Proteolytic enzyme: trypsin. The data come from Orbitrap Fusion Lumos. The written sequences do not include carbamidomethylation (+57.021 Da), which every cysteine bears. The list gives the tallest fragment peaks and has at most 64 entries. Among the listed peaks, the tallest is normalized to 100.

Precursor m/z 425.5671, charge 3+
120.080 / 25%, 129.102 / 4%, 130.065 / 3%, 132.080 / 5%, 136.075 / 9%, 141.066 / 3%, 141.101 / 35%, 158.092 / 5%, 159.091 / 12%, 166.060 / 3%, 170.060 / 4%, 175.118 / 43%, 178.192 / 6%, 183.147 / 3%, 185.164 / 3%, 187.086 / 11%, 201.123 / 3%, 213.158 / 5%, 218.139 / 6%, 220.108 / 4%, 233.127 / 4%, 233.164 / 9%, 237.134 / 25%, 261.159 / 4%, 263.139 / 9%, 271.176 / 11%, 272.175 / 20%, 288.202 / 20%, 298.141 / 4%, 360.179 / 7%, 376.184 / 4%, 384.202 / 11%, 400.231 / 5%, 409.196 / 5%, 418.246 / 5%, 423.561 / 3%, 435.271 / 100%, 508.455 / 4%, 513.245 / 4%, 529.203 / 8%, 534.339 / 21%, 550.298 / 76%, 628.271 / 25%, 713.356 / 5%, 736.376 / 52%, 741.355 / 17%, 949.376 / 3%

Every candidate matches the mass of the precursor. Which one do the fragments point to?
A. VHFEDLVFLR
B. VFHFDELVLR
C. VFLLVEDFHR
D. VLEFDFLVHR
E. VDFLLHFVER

A, sequence VHFEDLVFLR. b and y ions matched in the spectrum: 10 for A, 3 for B, 1 for C, 2 for D and 2 for E.

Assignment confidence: firm
Matched peaks: imm. F = 120.080 | y1-NH3 = 158.092 | y1 = 175.118 | int(LV-CO) = 185.164 | int(LV) = 213.158 | y3++ = 218.139 | int(FL-CO) = 233.164 | b2 = 237.134 | int(FL) = 261.159 | y2-NH3 = 271.176 | y2 = 288.202 | b3 = 384.202 | y3-NH3 = 418.246 | y3 = 435.271 | b4 = 513.245 | int(HFED) = 529.203 | y4 = 534.339 | b5 = 628.271 | a6 = 713.356 | b6 = 741.355